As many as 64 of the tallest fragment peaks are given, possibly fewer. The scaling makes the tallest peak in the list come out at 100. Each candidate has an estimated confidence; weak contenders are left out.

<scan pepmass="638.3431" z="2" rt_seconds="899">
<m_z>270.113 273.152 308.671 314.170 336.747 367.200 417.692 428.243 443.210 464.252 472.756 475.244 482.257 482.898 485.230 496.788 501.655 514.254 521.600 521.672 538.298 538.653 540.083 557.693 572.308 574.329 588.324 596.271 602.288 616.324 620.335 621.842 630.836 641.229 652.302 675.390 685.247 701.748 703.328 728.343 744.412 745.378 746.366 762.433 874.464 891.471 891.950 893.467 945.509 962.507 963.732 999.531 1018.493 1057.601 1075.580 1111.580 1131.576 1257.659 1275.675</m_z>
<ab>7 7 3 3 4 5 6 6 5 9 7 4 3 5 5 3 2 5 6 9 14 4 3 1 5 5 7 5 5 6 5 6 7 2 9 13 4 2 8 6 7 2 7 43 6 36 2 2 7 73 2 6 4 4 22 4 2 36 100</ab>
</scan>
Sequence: EAIAESGKTELK
Match confidence: 90%
Modifications: none; Elemental formula: C54H94N14O21; Mass error: -0.1 ppm; Neutral mass: 1274.672 Da; Order not shown by the fragments: E1-A2, G7-K12
Matched peaks:
273.152	int. SGK
314.170	b3
367.200	b4-H2O
472.756	y9-H2O++
514.254	b5
538.298	y10++
675.390	y6
744.412	y7-H2O
762.433	y7
874.464	y8-NH3
891.471	y8
962.507	y9
1057.601	y10-H2O
1075.580	y10
1111.580	b11-H2O
1275.675	p

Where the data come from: Enzymatic digestion was performed using trypsin. Mass spectrometer used: timsTOF Pro.